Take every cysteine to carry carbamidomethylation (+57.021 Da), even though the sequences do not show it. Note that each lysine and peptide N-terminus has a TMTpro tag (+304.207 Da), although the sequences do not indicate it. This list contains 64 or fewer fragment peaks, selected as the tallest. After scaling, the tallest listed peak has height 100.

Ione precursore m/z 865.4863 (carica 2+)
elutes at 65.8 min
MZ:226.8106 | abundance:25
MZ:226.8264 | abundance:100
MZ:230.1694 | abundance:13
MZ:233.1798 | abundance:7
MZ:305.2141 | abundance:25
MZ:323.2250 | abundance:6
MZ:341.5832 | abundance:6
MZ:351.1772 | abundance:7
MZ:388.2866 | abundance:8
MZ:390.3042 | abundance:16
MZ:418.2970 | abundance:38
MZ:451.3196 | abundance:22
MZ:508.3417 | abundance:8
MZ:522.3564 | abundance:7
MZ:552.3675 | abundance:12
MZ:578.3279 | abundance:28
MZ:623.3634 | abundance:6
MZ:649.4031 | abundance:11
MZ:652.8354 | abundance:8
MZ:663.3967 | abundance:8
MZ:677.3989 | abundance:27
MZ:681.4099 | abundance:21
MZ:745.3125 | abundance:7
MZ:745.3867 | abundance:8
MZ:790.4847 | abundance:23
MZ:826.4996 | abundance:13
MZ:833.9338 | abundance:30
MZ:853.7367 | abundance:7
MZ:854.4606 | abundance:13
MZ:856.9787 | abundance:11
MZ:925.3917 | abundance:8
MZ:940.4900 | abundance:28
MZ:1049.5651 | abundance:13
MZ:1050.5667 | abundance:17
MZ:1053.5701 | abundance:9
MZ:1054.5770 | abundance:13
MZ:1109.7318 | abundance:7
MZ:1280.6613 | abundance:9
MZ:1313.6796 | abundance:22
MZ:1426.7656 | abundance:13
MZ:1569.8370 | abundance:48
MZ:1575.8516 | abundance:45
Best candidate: LCVLSGDETK
Estimated confidence: 99%
Molecular formula: C62[13C]14H130N14[15N]4O24S
Error: +0.2 ppm
Backbone bonds with an ion: 7 of 9
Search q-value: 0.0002
Species: Bdellovibrio bacteriovorus
Precursor neutral mass: 1728.958 Da
Peak labels:
451.3196	y1
552.3675	y2
681.4099	y3
940.4900	y6
1053.5701	y7
418.2970	b1
578.3279	b2
677.3989	b3
790.4847	b4
1049.5651	b7
663.3967	y3-H2O
390.3042	a1
649.4031	a3
856.9787	precursor-NH3++
305.2141	cleaved tag

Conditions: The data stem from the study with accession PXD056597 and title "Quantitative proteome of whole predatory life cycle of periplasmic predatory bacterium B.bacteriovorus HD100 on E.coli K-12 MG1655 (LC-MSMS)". The sample was prepared from Bdellovibrio bacteriovorus HD100. Cell pellets boiled in SDS/DTT, SP3 cleanup, trypsin digestion, TMTpro 18-plex labelling with pooled reference, high-pH reversed-phase prefractionation into 9 pools, nano-LC C18 DDA on Orbitrap with HCD. Conditions of this sample: strain: HD100 and K-12 MG1655; material: cell pellet; genotype: wild type; medium: Ca/HEPES buffer. Digestion enzyme: trypsin. Tandem mass spectra were obtained on Orbitrap Fusion Lumos.